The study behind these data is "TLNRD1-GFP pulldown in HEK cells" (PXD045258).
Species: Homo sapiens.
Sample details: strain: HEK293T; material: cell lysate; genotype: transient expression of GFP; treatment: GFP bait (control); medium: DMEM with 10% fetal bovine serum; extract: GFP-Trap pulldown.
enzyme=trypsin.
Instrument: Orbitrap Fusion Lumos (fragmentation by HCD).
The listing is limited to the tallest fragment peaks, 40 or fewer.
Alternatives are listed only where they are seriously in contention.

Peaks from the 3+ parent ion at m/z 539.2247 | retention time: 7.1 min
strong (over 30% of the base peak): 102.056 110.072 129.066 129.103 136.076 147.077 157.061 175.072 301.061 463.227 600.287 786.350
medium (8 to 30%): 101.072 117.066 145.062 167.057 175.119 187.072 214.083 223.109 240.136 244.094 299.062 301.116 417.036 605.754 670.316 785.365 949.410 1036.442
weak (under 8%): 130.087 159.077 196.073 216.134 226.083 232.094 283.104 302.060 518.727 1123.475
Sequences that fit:
#1 SSSGSSSSYGQ(+0.98)HGSGSR (95%)
Elemental formula: C61H94N22O30
Monoisotopic mass: 1614.6506 Da
Mass error: +1.0 ppm
Explained intensity: 63%
Measured neutral mass: 1614.652 Da
Fragment ions:
147.077: a2
110.072: H immonium
175.072: b2
463.227: y5
157.061: b2-H2O
600.287: y6
136.076: Y immonium
786.350: y8
244.094: b3-H2O
145.062: SG internal
214.083: SSG-H2O internal
175.119: y1
1036.442: y10
301.116: b4-H2O
117.066: SG-CO internal
223.109: y5-H2O²⁺
949.410: y9
605.754: y12²⁺
187.072: GQ(+0.98) internal
232.094: SSG internal
159.077: GQ(+0.98)-CO internal
518.727: y10²⁺
1123.475: y11